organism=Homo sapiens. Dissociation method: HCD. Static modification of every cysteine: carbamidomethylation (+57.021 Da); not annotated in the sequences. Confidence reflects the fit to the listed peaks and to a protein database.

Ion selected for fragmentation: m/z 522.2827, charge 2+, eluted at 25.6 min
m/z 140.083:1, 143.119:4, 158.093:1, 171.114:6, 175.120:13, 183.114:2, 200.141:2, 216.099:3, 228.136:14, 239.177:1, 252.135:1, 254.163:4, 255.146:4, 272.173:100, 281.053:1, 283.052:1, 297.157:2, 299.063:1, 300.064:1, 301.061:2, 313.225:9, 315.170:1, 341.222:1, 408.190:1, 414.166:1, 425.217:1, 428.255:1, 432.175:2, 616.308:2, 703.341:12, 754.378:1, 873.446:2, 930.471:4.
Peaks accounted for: 175.120 = y1 +R | 272.173 = y2 +P | 616.308 = y5 +QTD | 703.341 = y6 +S | 873.446 = y8 +GL | 930.471 = y9 +G | 171.114 = b2 +LG | 228.136 = b3 +G | 341.222 = b4 +L | 428.255 = b5 +S | 158.093 = y1-NH3 | 254.163 = y2-H2O | 255.146 = y2-NH3 | 754.378 = b8-H2O | 143.119 = a2 | 200.141 = a3 | 313.225 = a4 | 216.099 = internal-SQ | 315.170 = internal-GGLS | 432.175 = internal-SQTD
Likeliest peptide: LGGLSQTDPR
Assignment confidence: confident
PTMs: none | Calculated monoisotopic mass: 1042.5407 Da | Mass error: +9.7 ppm | Matched intensity: 92% | Protein: Protein phosphatase PTC7 homolog (PPTC7, Q8NI37) | Location: 16-25 | Organism: Homo sapiens